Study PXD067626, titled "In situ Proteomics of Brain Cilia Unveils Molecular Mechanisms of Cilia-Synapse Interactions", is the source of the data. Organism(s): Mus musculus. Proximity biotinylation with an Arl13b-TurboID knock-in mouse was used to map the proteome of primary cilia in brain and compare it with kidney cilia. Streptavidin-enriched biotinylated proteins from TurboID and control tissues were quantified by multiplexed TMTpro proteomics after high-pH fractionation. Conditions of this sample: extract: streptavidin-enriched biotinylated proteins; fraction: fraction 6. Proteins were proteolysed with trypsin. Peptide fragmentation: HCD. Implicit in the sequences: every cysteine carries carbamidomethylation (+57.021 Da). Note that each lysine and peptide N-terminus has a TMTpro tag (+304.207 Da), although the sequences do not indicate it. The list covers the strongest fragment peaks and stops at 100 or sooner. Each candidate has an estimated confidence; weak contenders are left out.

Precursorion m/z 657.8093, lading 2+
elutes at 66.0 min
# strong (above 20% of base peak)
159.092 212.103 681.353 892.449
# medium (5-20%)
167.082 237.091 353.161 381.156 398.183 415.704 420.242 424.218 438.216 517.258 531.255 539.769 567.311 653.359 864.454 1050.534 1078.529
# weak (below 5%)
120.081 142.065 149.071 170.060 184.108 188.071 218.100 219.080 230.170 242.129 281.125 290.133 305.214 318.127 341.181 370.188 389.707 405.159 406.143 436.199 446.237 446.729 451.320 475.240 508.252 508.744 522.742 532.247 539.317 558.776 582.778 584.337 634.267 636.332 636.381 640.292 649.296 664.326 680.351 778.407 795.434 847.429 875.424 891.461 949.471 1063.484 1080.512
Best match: DFNPNWMS
How sure: high
PTMs: only the fixed ones | Monoisotopic mass: 1313.6035 Da | Mass error: +0.4 ppm | Intensity explained: 74% | Backbone bonds with an ion: 6 of 7 | Taxon: Mus musculus | Measured neutral mass: 1313.604 Da | Cleavage: one end was not made by the enzyme | Residues the ladder does not order: M7-S8
Ion assignments: immonium F at 120.081, immonium W at 159.092, int. NP-CO at 184.108, int. NP at 212.103, y2-H2O at 219.080, y2 at 237.091, int. WM-CO at 290.133, tag ion at 305.214, int. WM at 318.127, int. PNW at 398.183, y3-H2O at 405.159, b1 at 420.242, a2 at 539.317, b2 at 567.311, y5 at 634.267, precursor-NH3^2 at 649.296, a3 at 653.359, b3-NH3 at 664.326, b3 at 681.353, b4 at 778.407, a5 at 864.454, b5-NH3 at 875.424, b5 at 892.449, a6 at 1050.534, b6 at 1078.529